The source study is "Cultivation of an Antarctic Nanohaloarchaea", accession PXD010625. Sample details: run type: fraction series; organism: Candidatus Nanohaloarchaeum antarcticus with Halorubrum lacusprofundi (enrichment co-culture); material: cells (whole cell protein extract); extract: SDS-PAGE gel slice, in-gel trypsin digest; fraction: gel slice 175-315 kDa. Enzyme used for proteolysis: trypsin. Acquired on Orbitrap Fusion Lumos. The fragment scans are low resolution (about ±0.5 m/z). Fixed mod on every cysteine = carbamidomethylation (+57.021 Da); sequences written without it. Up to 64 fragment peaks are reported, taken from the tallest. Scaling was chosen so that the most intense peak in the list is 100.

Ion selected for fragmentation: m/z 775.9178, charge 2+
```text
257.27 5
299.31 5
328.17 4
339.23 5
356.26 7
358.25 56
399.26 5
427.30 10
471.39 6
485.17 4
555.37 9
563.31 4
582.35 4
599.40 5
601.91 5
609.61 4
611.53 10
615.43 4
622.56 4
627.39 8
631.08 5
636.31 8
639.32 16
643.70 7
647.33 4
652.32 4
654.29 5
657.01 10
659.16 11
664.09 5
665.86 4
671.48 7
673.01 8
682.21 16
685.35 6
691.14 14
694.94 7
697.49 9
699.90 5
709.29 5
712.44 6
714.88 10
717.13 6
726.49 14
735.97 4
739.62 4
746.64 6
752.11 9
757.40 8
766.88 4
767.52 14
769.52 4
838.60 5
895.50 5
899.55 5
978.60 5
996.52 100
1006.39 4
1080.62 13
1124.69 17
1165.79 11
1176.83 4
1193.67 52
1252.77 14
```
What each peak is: [(358.25, "y4"), (471.39, "y5 +L"), (599.40, "y6 +Q"), (899.55, "y10"), (996.52, "y11 +P"), (1124.69, "y12 +K"), (1252.77, "y14 +GA"), (691.14, "y15^2+ +Q"), (726.49, "y16^2+ +A"), (299.31, "b3 +VAQ"), (356.26, "b4 +G"), (427.30, "b5 +A"), (555.37, "b6 +K"), (652.32, "b7 +P"), (838.60, "b9 +GE"), (895.50, "b10 +G"), (1080.62, "b12 +GQ"), (1193.67, "b13 +L"), (582.35, "y6-NH3"), (639.32, "y7-NH3"), (978.60, "y11-H2O"), (339.23, "b4-NH3"), (328.17, "a4"), (399.26, "a5")]
Peptide: VAQGAKPGEGGQLPGGK, very strong
Modifications: none
Calculated monoisotopic mass: 1549.8213 Da
Explained intensity: 59%
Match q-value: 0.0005
Order not fixed by the main ion series: G8-E9, P14-K17